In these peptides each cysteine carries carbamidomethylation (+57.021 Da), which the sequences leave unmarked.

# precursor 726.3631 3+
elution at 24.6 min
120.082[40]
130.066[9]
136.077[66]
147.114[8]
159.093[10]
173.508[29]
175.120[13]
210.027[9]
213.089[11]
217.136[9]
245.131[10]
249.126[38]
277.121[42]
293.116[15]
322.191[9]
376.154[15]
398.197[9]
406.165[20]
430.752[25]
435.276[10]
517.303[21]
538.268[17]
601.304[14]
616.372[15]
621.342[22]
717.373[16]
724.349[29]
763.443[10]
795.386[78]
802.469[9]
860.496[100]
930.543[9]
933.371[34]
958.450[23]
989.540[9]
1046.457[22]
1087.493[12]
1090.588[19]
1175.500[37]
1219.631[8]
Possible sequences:
1. HIDTAWAYETEPFVGEAIK (secure, 99%)
Intensity explained: 61%
Protein match: D-arabinose dehydrogenase [NAD(P)+] heavy chain (ARA1, P38115)
Taxon: Saccharomyces cerevisiae
Observed mass: 2176.067 Da
Assignments: 860.496 y8, 795.386 b7, 136.077 immonium Y, 120.082 immonium F, 724.349 b6, 430.752 y8^2, 958.450 b8, 517.303 y5, 1090.588 y10, 538.268 b5, 293.116 YE internal, 616.372 y6, 601.304 PFVGEA internal, 1087.493 b9, 763.443 y7, 159.093 immonium W, 245.131 PF internal, 989.540 y9, 217.136 PF-CO internal, 398.197 b7^2, 147.114 y1, 1219.631 y11

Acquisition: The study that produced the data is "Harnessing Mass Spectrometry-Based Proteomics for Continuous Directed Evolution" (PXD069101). The sample is from Saccharomyces cerevisiae. Recorded for this sample: method: nano C18 LC, Orbitrap Fusion DDA, label-free. The enzyme used for digestion was trypsin. Dissociation method: HCD.